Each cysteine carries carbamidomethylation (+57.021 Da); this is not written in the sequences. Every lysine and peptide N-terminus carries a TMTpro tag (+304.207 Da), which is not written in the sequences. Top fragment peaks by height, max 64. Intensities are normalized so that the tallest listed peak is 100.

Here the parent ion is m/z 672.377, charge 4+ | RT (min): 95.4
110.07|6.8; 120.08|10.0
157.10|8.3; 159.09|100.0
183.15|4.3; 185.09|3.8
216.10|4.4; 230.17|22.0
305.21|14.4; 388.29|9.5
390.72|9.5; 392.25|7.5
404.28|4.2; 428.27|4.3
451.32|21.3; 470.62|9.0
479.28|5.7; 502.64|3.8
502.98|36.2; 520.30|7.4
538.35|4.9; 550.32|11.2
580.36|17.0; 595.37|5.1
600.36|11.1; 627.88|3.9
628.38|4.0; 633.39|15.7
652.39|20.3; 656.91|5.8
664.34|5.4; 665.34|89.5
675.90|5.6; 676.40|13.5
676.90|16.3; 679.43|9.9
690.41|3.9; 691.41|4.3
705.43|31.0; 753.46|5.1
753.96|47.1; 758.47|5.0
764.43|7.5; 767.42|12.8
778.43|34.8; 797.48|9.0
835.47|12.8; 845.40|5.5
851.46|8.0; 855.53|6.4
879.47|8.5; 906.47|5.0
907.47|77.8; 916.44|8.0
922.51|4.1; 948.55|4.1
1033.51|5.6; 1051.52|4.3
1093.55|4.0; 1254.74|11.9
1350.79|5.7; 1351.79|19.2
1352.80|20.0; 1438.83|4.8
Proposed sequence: SSADLEWSPPLKDGGSK (prob. 0.99)
Modifications: only the fixed ones; Calculated mass: 2685.4795 Da; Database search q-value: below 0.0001; Protein: Titin (TTN, Q8WZ42); Residues: 17362-17378; Organism: Homo sapiens; Precursor neutral mass: 2685.479 Da
Explained peaks: int SP-CO (157.10) | imm. W (159.09) | int SP (185.09) | whole tag (305.21) | b1 (392.25) | y1 (451.32) | y8+++ (470.62) | b2 (479.28) | y9+++ (502.98) | y2 (538.35) | b3 (550.32) | y3 (595.37) | y6++ (600.36) | y4 (652.39) | y7++ (656.91) | b4 (665.34) | y8++ (705.43) | y9++ (753.96) | int PLKD (758.47) | y5 (767.42) | b5 (778.43) | y10++ (797.48) | int PPLKD (855.53) | a6 (879.47) | b6 (907.47) | b7 (1093.55)

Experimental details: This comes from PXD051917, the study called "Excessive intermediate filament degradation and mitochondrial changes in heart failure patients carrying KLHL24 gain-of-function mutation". The sample material stems from Homo sapiens. Enzyme: trypsin. Data were collected with HCD fragmentation on Orbitrap Exploris 480.